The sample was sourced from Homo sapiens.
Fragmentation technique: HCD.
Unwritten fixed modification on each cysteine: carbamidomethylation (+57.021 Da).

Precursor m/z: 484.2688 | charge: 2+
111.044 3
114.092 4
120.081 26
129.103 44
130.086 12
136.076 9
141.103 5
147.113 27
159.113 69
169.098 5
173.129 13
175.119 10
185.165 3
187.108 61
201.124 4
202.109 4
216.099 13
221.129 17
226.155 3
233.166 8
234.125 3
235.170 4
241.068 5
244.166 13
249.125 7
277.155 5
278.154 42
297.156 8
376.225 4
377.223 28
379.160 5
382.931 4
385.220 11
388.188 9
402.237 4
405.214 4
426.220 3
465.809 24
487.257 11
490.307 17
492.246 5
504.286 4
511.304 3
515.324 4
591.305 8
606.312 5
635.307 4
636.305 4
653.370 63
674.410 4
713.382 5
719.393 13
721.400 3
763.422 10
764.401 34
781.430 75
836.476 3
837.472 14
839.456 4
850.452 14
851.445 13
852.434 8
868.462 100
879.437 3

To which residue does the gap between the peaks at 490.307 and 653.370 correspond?
The two peaks differ by 163.063; this matches tyrosine (Y), residue mass 163.063.

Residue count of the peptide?
Residue count: 8.

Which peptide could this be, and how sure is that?
VSQYLVMK (99%)

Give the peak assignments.
ion	m/z
y1-H2O	129.103
y1-NH3	130.086
immonium Y	136.076
y1	147.113
a2	159.113
b2-H2O	169.098
b2	187.108
internal SQ	216.099
internal YL	277.155
y2	278.154
b3-H2O	297.156
internal YLV	376.225
y3	377.223
internal SQY	379.160
internal QYL	405.214
y7-NH3++	426.220
y4	490.307
internal SQYL	492.246
internal QYLV	504.286
y5	653.370
y6-NH3	764.401
y6	781.430
y7-H2O	850.452
y7	868.462

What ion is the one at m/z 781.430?
m/z 781.430 is identified as y6, representing the last 6 residues (QYLVMK), charge 1+.